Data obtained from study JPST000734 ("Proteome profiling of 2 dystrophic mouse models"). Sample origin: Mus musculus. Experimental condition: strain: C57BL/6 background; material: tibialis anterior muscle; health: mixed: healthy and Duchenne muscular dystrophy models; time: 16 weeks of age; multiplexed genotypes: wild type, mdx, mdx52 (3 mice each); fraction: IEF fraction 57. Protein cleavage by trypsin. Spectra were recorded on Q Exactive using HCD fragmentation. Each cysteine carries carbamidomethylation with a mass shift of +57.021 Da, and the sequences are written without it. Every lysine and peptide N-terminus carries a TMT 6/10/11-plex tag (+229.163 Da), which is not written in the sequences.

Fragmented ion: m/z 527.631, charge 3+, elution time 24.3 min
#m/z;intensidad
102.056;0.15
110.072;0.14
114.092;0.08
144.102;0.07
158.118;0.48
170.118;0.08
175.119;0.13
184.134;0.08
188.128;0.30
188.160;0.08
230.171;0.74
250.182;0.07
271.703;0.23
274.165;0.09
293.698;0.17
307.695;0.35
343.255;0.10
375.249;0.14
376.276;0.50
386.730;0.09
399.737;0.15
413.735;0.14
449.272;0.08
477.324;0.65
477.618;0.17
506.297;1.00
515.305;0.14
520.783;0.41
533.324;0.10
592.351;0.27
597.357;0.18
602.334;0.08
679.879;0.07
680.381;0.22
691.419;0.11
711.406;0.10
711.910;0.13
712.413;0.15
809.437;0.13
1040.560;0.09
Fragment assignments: {"immonium E": 102.056, "cleaved tag": 230.171, "b2^2+": 250.182, "b3^2+": 307.695, "b1": 343.255, "y1": 376.276, "y2": 477.324, "parent-CH4SO^3+": 506.297, "y3": 592.351, "b3-NH3": 597.357, "y4": 691.419, "b7-CH4SO": 1040.560}
Match: LRDM(+15.99)EVDTK
Posterior probability: 0.99
Modified residues: oxidation on M4; Theoretical neutral mass: 1579.8645 Da; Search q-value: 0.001; Protein's organism: Mus musculus; Observed mass: 1579.871 Da; Residues the ladder does not order: M4-E5